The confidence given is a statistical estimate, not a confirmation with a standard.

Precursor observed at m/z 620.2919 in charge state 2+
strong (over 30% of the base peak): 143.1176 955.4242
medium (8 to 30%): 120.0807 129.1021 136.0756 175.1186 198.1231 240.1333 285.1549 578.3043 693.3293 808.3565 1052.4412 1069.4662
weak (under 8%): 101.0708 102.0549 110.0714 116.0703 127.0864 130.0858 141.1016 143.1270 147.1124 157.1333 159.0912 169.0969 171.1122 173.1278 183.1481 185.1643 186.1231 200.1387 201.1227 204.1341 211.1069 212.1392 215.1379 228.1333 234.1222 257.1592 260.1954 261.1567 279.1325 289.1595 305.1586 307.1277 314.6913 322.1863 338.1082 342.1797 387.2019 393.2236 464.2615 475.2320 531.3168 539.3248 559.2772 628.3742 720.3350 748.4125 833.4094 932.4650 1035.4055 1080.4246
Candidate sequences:
- [Carbamidomethyl]-LNFDDNAAFR, 0.85
- other, 0.15
Modifications: carbamidomethylation on the N-terminus
Calculated monoisotopic mass: 1238.5680 Da
Precursor mass error: +1.0 ppm
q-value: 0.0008
Taxon: Dictyostelium discoideum
Peak annotations:
a1	143.12
y8	955.42
y9	1069.47
y7	808.36
y6	693.33
b2	285.15
imm. F	120.08
y5	578.30
y1	175.12
y9-NH3	1052.44
y3	393.22
y4	464.26
y2	322.19
b1	171.11
a2	257.16
y2-NH3	305.16

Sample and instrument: Species listed for the study: Dictyostelium discoideum and Salmonella enterica subsp. enterica serovar Typhimurium str. 14028S. Conditions of this sample: fraction: gel slice 6. Digestion protease: trypsin. Instrument: Q Exactive (fragmentation by HCD).